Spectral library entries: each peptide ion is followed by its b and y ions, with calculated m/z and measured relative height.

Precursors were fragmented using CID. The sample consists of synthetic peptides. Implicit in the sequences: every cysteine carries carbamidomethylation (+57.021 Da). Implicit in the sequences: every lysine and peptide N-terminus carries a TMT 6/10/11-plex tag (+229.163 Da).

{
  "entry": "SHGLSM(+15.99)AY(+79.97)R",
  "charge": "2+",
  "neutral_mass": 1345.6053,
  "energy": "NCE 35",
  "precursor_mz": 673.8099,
  "data": [[317.202, 70, "b1"], [318.614, 10, "y4^2+"], [418.149, 20, "y2"], [429.721, 20, "b6^2+"], [454.261, 60, "b2"], [465.239, 10, "b7^2+"], [489.186, 20, "y3"], [511.283, 40, "b3"], [515.712, 30, "y8^2+"], [586.754, 50, "b8^2+"], [624.367, 999, "b4"], [636.221, 50, "y4"], [711.399, 20, "b5"], [723.253, 60, "y5"], [836.337, 20, "y6"], [858.434, 10, "b6"], [893.359, 60, "y7"], [929.471, 20, "b7"], [1030.418, 60, "y8"], [1172.501, 40, "b8"]]
}

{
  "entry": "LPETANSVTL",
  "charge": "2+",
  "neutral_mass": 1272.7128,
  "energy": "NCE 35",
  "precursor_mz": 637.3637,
  "data": [[233.150, 396, "y2"], [332.218, 34, "y3"], [343.254, 155, "b1"], [419.250, 34, "y4"], [533.293, 69, "y5"], [569.350, 69, "b3"], [604.330, 69, "y6"], [670.397, 34, "b4"], [705.378, 52, "y7"], [741.434, 86, "b5"], [855.477, 69, "b6"], [931.473, 172, "y9"], [942.509, 86, "b7"], [1041.578, 999, "b8"]]
}

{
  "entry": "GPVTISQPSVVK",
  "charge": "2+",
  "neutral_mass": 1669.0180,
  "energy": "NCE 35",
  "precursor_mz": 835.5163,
  "data": [[287.192, 60, "b1"], [376.276, 290, "y1"], [384.244, 20, "b2"], [475.344, 230, "y2"], [483.313, 150, "b3"], [574.413, 70, "y3"], [584.361, 340, "b4"], [661.445, 50, "y4"], [697.445, 290, "b5"], [758.497, 999, "y5"], [784.477, 190, "b6"], [886.556, 70, "y6"], [912.535, 569, "b7"], [973.588, 509, "y7"], [1009.588, 10, "b8"], [1086.672, 170, "y8"], [1096.620, 60, "b9"], [1187.720, 180, "y9"], [1195.688, 130, "b10"], [1286.788, 10, "y10"], [1294.757, 200, "b11"], [1383.841, 80, "y11"]]
}

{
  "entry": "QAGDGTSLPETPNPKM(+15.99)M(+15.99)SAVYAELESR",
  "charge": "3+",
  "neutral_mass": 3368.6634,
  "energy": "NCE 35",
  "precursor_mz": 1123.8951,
  "data": [[601.314, 999, "b4"], [936.974, 200, "y14^2+"], [959.500, 799, "b8"], [1042.521, 400, "y16^2+"], [1093.045, 599, "y17^2+"], [1185.595, 400, "b10"], [1206.093, 599, "y19^2+"], [1286.643, 200, "b11"], [1385.185, 999, "y23^2+"], [1497.738, 400, "b13"], [1554.767, 400, "b25^2+"]]
}

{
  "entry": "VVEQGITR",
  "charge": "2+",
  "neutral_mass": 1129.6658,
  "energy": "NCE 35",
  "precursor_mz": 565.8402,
  "data": [[175.119, 290, "y1"], [223.640, 20, "y4^2+"], [276.167, 30, "y2"], [287.669, 30, "y5^2+"], [329.239, 440, "b1"], [352.190, 30, "y6^2+"], [389.251, 40, "y3"], [401.725, 70, "y7^2+"], [428.307, 290, "b2"], [446.272, 160, "y4"], [574.331, 619, "y5"], [685.408, 270, "b4"], [703.373, 310, "y6"], [742.430, 659, "b5"], [802.442, 999, "y7"], [855.514, 649, "b6"], [956.561, 539, "b7"]]
}

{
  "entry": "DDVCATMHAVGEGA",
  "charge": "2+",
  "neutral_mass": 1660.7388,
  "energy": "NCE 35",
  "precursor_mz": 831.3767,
  "data": [[345.197, 60, "b1"], [432.209, 40, "y5"], [460.224, 100, "b2"], [503.246, 50, "y6"], [559.292, 30, "b3"], [580.257, 519, "b8^2+"], [601.768, 60, "y12^2+"], [615.776, 999, "b9^2+"], [640.305, 100, "y7"], [659.282, 40, "y13^2+"], [665.310, 889, "b10^2+"], [693.821, 240, "b11^2+"], [719.323, 50, "b4"], [758.342, 849, "b12^2+"], [771.345, 40, "y8"], [786.853, 460, "b13^2+"], [790.360, 110, "b5"], [872.393, 30, "y9"], [891.408, 110, "b6"], [943.430, 10, "y10"], [1022.448, 270, "b7"], [1103.461, 20, "y11"], [1159.507, 130, "b8"], [1202.529, 50, "y12"], [1230.544, 80, "b9"], [1317.556, 30, "y13"]]
}

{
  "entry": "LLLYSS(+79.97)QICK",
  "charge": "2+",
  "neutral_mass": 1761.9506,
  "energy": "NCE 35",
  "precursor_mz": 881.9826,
  "data": [[343.254, 529, "b1"], [376.276, 450, "y1"], [456.338, 480, "b2"], [472.727, 10, "y5^2+"], [516.243, 20, "y6^2+"], [536.306, 539, "y2"], [569.422, 849, "b3"], [597.775, 20, "y7^2+"], [649.390, 230, "y3"], [654.317, 50, "y8^2+"], [710.859, 130, "y9^2+"], [732.486, 709, "b4"], [777.449, 609, "y4"], [819.518, 999, "b5"], [944.447, 130, "y5"], [986.516, 30, "b6"], [1031.479, 210, "y6"], [1114.575, 90, "b7"], [1194.543, 250, "y7"], [1227.659, 220, "b8"], [1307.627, 230, "y8"], [1387.689, 120, "b9"], [1420.711, 130, "y9"]]
}

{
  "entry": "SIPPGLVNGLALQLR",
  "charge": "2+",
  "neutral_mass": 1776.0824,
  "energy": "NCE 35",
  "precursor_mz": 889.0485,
  "data": [[288.203, 20, "y2"], [317.202, 140, "b1"], [416.262, 30, "y3"], [430.286, 370, "b2"], [527.339, 20, "b3"], [529.346, 20, "y4"], [600.383, 30, "y5"], [624.392, 10, "b4"], [625.883, 40, "y12^2+"], [674.409, 529, "y13^2+"], [681.413, 10, "b5"], [713.467, 10, "y6"], [730.951, 20, "y14^2+"], [770.488, 180, "y7"], [794.497, 60, "b6"], [983.600, 40, "y9"], [1007.609, 50, "b8"], [1153.705, 50, "y11"], [1177.714, 20, "b10"], [1248.751, 20, "b11"], [1250.758, 120, "y12"], [1347.811, 999, "y13"], [1361.835, 30, "b12"], [1460.895, 50, "y14"], [1489.894, 20, "b13"], [1602.978, 30, "b14"]]
}